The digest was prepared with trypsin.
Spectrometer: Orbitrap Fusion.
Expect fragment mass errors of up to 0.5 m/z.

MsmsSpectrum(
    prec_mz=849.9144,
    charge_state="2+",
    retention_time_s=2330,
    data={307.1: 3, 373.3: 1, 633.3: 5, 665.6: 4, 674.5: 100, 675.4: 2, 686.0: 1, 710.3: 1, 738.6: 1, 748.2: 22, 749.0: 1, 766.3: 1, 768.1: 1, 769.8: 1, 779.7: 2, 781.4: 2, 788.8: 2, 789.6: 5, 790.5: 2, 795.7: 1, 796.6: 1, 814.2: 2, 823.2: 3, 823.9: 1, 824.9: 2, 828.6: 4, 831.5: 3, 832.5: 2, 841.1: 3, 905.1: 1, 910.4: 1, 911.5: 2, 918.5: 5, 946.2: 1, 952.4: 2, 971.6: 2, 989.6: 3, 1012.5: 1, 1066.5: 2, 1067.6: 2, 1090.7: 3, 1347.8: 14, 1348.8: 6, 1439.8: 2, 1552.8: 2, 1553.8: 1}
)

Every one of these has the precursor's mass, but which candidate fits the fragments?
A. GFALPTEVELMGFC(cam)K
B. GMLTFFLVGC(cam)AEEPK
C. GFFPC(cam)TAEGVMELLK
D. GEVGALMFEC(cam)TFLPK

C. The counts of b and y ions that match are 3 for A, 3 for B, 15 for C and 1 for D.

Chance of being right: 99%
Peak annotations: 633.3 = y_5, 665.6 = y_12-H2O^2, 674.5 = y_12^2, 748.2 = y_13^2, 781.4 = b_7, 789.6 = y_7, 790.5 = y_7 isotope, 841.1 = p-H2O^2, 910.4 = b_8, 918.5 = y_8, 989.6 = y_9, 1066.5 = b_10, 1090.7 = y_10, 1347.8 = y_12, 1348.8 = y_12 isotope, 1552.8 = b_14, 1553.8 = b_14 isotope